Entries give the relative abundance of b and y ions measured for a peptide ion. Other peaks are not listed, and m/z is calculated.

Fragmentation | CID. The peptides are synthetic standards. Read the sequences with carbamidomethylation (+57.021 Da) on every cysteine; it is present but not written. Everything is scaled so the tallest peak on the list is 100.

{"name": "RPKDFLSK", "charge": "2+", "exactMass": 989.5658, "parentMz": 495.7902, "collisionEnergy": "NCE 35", "ions": [[147.113,10,"y1"],[234.145,73,"y2"],[249.145,4,"b4++"],[254.161,26,"b2"],[305.166,4,"y5++"],[322.679,2,"b5++"],[347.229,13,"y3"],[369.213,3,"y6++"],[379.221,8,"b6++"],[382.256,33,"b3"],[417.740,32,"y7++"],[422.737,34,"b7++"],[609.324,16,"y5"],[644.352,13,"b5"],[737.419,16,"y6"],[757.436,100,"b6"],[834.472,35,"y7"],[844.468,63,"b7"]]}

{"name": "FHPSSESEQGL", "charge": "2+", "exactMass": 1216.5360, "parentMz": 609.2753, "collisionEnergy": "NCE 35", "ions": [[189.123,11,"y2"],[285.135,23,"b2"],[317.182,14,"y3"],[343.151,4,"b6++"],[446.225,4,"y4"],[451.188,14,"b8++"],[469.219,5,"b4"],[515.217,72,"b9++"],[533.257,14,"y5"],[535.741,28,"y10++"],[543.728,100,"b10++"],[556.251,7,"b5"],[662.299,4,"y6"],[685.294,28,"b6"],[749.331,7,"y7"],[772.326,16,"b7"],[901.369,54,"b8"],[933.416,21,"y9"],[1029.427,60,"b9"],[1070.475,4,"y10"],[1086.449,14,"b10"]]}

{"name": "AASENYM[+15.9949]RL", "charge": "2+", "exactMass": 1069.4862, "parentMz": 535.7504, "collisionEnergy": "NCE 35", "ions": [[230.114,5,"b3"],[288.203,25,"y2"],[356.676,4,"y5++"],[359.156,5,"b4"],[421.197,3,"y6++"],[435.238,24,"y3"],[464.713,100,"y7++"],[470.203,71,"b8++"],[473.199,6,"b5"],[500.232,13,"y8++"],[598.302,22,"y4"],[636.262,4,"b6"],[712.345,40,"y5"],[783.298,7,"b7"],[841.387,11,"y6"],[928.419,22,"y7"],[939.399,3,"b8"]]}

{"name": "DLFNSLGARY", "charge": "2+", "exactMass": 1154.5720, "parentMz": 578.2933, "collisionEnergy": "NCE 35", "ions": [[182.081,8,"y1"],[229.118,19,"b2"],[290.166,1,"y5++"],[338.182,34,"y2"],[376.187,18,"b3"],[390.704,3,"y7++"],[409.219,17,"y3"],[464.238,42,"y8++"],[466.241,100,"y4"],[487.756,69,"b9++"],[490.230,16,"b4"],[520.780,16,"y9++"],[666.357,32,"y6"],[690.346,34,"b6"],[747.367,10,"b7"],[780.400,50,"y7"],[818.404,17,"b8"],[927.468,40,"y8"],[974.505,45,"b9"]]}

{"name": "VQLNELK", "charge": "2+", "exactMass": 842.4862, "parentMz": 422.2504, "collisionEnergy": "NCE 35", "ions": [[147.113,2,"y1"],[228.134,37,"b2"],[260.197,10,"y2"],[341.218,6,"b3"],[372.716,7,"y6++"],[389.239,3,"y3"],[503.282,15,"y4"],[584.304,6,"b5"],[616.366,100,"y5"],[697.388,3,"b6"],[744.425,8,"y6"]]}

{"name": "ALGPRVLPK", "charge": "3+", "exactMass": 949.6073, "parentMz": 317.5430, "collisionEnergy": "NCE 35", "ions": [[147.113,4,"y1"],[185.128,14,"b2"],[355.240,2,"y6++"],[383.750,100,"y7++"],[440.292,12,"y8++"]]}

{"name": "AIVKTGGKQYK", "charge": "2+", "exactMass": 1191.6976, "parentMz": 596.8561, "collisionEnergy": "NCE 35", "ions": [[185.128,8,"b2"],[284.197,7,"b3"],[310.176,16,"y2"],[312.179,2,"y5++"],[391.214,5,"y7++"],[412.292,16,"b4"],[438.235,4,"y3"],[442.272,2,"b9++"],[455.261,32,"y8++"],[504.795,92,"y9++"],[513.340,9,"b5"],[523.803,6,"b10++"],[566.330,8,"y4"],[570.361,18,"b6"],[623.351,3,"y5"],[627.382,3,"b7"],[680.373,33,"y6"],[755.477,20,"b8"],[781.420,100,"y7"],[883.536,22,"b9"],[909.515,30,"y8"],[1008.584,19,"y9"],[1046.599,20,"b10"]]}

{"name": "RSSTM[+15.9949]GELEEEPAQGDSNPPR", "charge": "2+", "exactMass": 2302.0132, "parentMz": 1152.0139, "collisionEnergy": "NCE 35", "ions": [[369.224,8,"y3"],[432.220,1,"b4"],[483.267,2,"y4"],[570.299,100,"y5"],[579.255,2,"b5"],[636.277,2,"b6"],[685.326,4,"y6"],[717.314,1,"b13++"],[742.348,3,"y7"],[765.320,9,"b7"],[809.854,1,"b15++"],[870.406,1,"y8"],[878.404,3,"b8"],[941.444,4,"y9"],[967.905,1,"b18++"],[1007.446,16,"b9"],[1038.496,71,"y10"],[1073.963,6,"y20++"],[1136.489,13,"b10"],[1167.539,14,"y11"],[1265.531,32,"b11"],[1296.582,21,"y12"],[1425.624,5,"y13"],[1538.708,14,"y14"],[1561.680,2,"b14"],[1733.728,32,"b16"],[1871.808,7,"y17"],[1934.803,4,"b18"]]}

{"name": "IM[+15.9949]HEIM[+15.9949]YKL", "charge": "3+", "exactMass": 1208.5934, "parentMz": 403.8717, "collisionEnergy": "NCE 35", "ions": [[132.102,3,"y1"],[260.197,2,"y2"],[261.127,2,"b2"],[264.118,3,"b4++"],[285.651,4,"y4++"],[320.660,11,"b5++"],[342.193,6,"y5++"],[394.177,9,"b6++"],[398.186,42,"b3"],[423.260,12,"y3"],[475.244,9,"y7++"],[475.709,6,"b7++"],[527.228,11,"b4"],[539.757,17,"b8++"],[548.762,100,"y8++"],[570.296,25,"y4"],[640.312,3,"b5"],[683.380,1,"y5"],[787.348,2,"b6"],[950.411,2,"b7"]]}

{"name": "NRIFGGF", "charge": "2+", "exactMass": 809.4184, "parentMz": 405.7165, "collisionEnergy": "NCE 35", "ions": [[166.086,73,"y1"],[223.108,32,"y2"],[271.151,39,"b2"],[280.129,61,"y3"],[294.666,1,"b5++"],[323.177,6,"b6++"],[348.695,4,"y6++"],[384.235,70,"b3"],[427.198,49,"y4"],[531.304,100,"b4"],[540.282,40,"y5"],[588.325,31,"b5"],[645.347,83,"b6"],[696.383,3,"y6"]]}

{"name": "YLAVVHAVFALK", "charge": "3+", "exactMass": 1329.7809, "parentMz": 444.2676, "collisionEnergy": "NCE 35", "ions": [[277.155,11,"b2"],[393.237,2,"y7++"],[492.305,5,"y9++"],[527.824,100,"y10++"],[584.366,7,"y11++"],[648.408,2,"y6"]]}

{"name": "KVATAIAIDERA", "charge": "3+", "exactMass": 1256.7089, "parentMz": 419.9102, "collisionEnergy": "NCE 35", "ions": [[200.631,3,"b4++"],[228.171,2,"b2"],[246.156,7,"y2"],[292.692,12,"b6++"],[299.208,2,"b3"],[302.158,68,"y5++"],[328.211,63,"b7++"],[337.677,51,"y6++"],[375.199,24,"y3"],[384.753,100,"b8++"],[394.219,92,"y7++"],[400.255,18,"b4"],[442.266,21,"b9++"],[471.293,18,"b5"],[480.261,2,"y9++"],[490.226,100,"y4"],[506.787,11,"b10++"],[515.780,22,"y10++"],[565.314,14,"y11++"],[584.377,54,"b6"],[603.310,39,"y5"],[655.414,71,"b7"],[674.347,15,"y6"],[768.498,2,"b8"]]}

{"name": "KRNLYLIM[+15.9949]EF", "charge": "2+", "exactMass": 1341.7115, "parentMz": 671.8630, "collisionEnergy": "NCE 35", "ions": [[285.203,2,"b2"],[295.129,4,"y2"],[399.246,2,"b3"],[442.164,45,"y3"],[451.285,6,"b7++"],[512.330,15,"b4"],[524.802,32,"b8++"],[555.248,15,"y4"],[589.324,98,"b9++"],[675.394,4,"b5"],[788.478,51,"b6"],[831.396,6,"y6"],[901.562,100,"b7"],[1048.597,23,"b8"],[1214.624,4,"y9"]]}